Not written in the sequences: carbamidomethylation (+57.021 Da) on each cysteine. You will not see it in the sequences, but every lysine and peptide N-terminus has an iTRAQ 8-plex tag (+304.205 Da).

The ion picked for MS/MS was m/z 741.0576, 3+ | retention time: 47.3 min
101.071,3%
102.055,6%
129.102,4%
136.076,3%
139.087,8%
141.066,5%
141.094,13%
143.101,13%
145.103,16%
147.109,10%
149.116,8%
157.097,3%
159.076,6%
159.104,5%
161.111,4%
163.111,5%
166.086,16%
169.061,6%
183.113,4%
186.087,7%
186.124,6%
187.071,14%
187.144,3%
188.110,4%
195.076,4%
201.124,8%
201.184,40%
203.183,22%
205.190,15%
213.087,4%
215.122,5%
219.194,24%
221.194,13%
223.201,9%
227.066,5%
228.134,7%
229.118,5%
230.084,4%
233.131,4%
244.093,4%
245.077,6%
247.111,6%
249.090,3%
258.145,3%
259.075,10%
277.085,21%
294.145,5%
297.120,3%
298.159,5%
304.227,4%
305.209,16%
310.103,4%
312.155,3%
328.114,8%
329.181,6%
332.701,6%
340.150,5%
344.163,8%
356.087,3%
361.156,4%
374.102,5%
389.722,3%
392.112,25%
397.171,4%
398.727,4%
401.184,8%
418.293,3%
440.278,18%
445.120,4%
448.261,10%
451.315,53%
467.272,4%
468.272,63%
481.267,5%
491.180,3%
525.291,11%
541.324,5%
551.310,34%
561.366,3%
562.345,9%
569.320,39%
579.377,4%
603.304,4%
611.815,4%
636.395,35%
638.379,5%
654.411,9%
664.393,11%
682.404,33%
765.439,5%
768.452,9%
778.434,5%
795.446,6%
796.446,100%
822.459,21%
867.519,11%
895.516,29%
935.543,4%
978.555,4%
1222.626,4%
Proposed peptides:
1) YTLNVM(ox)EDLGEGQK: 99%
Modified residues: oxidation on M6
Formula: C82[13C]14H157N23[15N]2O32S
Explained intensity: 63%
Backbone bonds with an ion: 11 of 13
Stretches of unproven order: M6-D8
Peak identities: 796.446 = b4, 468.272 = b1, 451.315 = y1, 569.320 = b2, 636.395 = y3, 551.310 = b2-H2O, 682.404 = b3, 895.516 = b5, 392.112 = int(M(ox)ED), 822.459 = y5, 277.085 = int(M(ox)E), 440.278 = a1, 305.209 = cleaved tag, 187.071 = int(GE), 664.393 = b3-H2O, 867.519 = a5, 259.075 = int(M(ox)E-H2O), 768.452 = a4, 654.411 = a3, 562.345 = y2-NH3, 201.124 = int(DL-CO), 228.134 = int(LN), 186.087 = int(GQ), 169.061 = int(GE-H2O), 102.055 = imm(E), 247.111 = int(VM(ox)), 329.181 = int(TLN), 159.076 = int(GE-CO), 245.077 = int(ED), 765.439 = y4, 229.118 = int(DL), 227.066 = int(ED-H2O), 778.434 = b4-H2O, 541.324 = a2, 374.102 = int(M(ox)ED-H2O), 579.377 = y2, 1222.626 = b8-CH4SO, 244.093 = int(GEG), 978.555 = b6-CH4SO, 935.543 = y6, 361.156 = int(NVM(ox)), 136.076 = imm(Y), 249.090 = int(M(ox)E-CO), 491.180 = int(VM(ox)ED), 101.071 = imm(Q), 561.366 = y2-H2O

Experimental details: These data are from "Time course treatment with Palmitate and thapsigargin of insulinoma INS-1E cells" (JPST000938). Sampled organism(s): Rattus rattus. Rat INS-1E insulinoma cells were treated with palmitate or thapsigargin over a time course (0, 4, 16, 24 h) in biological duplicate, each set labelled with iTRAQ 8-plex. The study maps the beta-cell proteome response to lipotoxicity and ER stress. Sample conditions: material: INS-1E insulinoma cells; strain: INS-1E. The proteins had been digested by trypsin. The peptide ions were fragmented by HCD; the mass spectrometer was LTQ Orbitrap Velos.